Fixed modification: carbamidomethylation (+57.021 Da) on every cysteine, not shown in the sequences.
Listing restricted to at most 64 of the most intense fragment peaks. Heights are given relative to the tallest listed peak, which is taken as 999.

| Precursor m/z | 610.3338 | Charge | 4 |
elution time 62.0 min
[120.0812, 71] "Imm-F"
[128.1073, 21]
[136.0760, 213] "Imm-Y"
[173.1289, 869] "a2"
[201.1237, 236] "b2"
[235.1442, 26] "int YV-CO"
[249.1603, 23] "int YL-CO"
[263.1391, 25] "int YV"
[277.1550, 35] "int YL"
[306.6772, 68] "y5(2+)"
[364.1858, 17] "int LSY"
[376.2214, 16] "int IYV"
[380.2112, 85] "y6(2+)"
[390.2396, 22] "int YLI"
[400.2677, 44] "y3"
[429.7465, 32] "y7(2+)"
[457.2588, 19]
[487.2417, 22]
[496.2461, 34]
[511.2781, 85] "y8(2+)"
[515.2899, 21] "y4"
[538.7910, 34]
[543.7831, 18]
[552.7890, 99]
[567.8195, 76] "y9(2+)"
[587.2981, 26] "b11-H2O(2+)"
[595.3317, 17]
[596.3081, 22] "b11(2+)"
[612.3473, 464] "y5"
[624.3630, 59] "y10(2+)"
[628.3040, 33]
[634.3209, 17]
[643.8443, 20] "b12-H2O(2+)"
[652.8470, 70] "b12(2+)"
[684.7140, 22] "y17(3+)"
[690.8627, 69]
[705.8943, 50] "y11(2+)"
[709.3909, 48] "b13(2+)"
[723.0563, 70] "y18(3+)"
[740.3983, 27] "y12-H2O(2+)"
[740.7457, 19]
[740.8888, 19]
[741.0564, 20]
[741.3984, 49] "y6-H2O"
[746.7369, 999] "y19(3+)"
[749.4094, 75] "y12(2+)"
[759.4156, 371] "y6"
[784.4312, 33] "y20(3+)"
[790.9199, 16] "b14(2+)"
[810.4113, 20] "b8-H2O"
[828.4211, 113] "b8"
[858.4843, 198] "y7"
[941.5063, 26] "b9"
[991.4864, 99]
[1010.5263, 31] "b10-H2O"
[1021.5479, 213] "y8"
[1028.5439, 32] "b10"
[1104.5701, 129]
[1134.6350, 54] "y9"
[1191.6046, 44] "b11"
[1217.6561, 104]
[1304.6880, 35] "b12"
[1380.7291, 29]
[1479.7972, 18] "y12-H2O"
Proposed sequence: SLADRLGDLSYLIYVFPDRPK
Match confidence: 0.99
Close rivals: none
Elemental formula: C113H176N28O32 | Intensity explained: 87% | Source protein: Signal transducer and activator of transcription 5A (STAT5A, P42229) | Protein's organism: Homo sapiens | Order not shown by the fragments: R5-D8, R19-K21

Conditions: Sample: Homo sapiens. The protease here was trypsin. Fragmentation technique: HCD.